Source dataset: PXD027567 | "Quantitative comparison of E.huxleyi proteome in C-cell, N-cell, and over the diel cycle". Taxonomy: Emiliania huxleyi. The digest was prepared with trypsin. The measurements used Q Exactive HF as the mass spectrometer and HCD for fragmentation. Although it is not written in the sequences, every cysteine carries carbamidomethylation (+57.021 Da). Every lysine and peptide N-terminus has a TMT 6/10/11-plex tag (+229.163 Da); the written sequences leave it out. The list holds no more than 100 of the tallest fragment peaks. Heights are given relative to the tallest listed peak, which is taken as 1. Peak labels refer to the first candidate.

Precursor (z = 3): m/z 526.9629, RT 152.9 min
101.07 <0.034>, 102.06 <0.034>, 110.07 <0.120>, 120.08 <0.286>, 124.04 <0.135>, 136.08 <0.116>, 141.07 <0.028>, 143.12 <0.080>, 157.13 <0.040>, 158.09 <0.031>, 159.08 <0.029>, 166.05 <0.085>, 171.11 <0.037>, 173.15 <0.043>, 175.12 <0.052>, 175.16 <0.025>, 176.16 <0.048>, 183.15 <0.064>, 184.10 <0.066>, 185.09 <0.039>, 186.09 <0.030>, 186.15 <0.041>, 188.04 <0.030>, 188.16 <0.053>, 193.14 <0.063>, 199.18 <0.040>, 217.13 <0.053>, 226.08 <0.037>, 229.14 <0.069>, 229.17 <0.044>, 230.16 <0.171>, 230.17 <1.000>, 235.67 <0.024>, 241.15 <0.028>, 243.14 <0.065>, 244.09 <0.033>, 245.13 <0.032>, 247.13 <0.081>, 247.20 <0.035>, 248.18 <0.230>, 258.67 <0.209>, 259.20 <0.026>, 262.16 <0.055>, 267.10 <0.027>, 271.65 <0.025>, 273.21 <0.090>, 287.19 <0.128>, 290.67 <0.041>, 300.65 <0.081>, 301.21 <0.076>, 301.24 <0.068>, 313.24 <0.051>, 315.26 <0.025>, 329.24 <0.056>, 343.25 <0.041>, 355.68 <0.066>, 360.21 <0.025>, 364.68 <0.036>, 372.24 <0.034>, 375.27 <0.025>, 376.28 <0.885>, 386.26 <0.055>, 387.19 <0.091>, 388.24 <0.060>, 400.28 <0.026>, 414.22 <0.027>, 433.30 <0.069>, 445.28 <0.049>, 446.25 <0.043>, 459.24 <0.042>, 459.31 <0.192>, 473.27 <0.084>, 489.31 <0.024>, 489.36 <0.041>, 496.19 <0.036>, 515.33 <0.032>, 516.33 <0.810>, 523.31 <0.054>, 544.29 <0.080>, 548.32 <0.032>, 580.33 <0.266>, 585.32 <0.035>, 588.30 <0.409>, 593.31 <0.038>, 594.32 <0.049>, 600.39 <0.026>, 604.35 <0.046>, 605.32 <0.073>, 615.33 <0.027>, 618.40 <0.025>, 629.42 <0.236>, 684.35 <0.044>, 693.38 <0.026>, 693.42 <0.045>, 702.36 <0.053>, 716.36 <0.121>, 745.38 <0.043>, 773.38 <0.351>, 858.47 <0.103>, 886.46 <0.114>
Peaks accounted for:
y1: 376.28
y2: 523.31
y2(2+): 262.16
y3: 580.33
y3(2+): 290.67
y4: 693.42
b1: 287.19
b2: 473.27
b3: 588.30
b4: 716.36
b5: 773.38
b6: 886.46
y2-64: 459.31
y2-64(2+): 230.16
y3-64: 516.33
y3-64(2+): 258.67
y4-64: 629.42
a1: 259.20
a2: 445.28
a5: 745.38
a6: 858.47
immonium Q: 101.07
intact tag: 230.17
Best candidate: GWDQGLLGM[+15.9949]K (confidence 0.99)
Mods: oxidation on M9; Chemical formula: C65[13C]8H117N15[15N]2O19S; Calculated mass: 1577.8641 Da; Intensity explained: 57%; Bond coverage: 9 of 9; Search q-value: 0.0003; Precursor neutral mass: 1577.867 Da; Residues whose order the peaks leave open: none